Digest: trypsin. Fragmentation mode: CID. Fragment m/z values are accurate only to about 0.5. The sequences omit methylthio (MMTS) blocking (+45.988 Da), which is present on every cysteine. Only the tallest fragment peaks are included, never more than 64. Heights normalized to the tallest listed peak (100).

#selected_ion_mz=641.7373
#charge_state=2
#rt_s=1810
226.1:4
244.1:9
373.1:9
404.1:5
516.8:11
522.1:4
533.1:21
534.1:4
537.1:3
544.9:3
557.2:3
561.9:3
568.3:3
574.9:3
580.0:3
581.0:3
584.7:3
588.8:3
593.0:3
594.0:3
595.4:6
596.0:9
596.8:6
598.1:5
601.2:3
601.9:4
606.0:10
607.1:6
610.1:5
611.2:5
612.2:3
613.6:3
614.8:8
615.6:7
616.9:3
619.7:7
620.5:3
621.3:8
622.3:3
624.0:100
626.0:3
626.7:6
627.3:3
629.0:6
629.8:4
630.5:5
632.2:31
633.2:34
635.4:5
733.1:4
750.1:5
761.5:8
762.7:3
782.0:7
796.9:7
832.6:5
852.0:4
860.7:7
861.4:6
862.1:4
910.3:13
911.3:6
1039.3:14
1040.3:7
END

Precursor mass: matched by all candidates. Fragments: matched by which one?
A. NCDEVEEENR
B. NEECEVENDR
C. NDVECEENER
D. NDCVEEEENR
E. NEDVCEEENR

It's B: NEECEVENDR. The b and y ions that match come to 2 for A, 11 for B, 2 for C, 2 for D and 4 for E.

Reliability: near certain
What each peak is:
mz,ion
632.2,y5
533.1,y4
1039.3,y8
910.3,y7
244.1,b2
373.1,b3
1040.3,y8 isotope
911.3,y7 isotope
404.1,y3
750.1,b6
522.1,b4
534.1,y4 isotope
226.1,b2-H2O
733.1,b6-NH3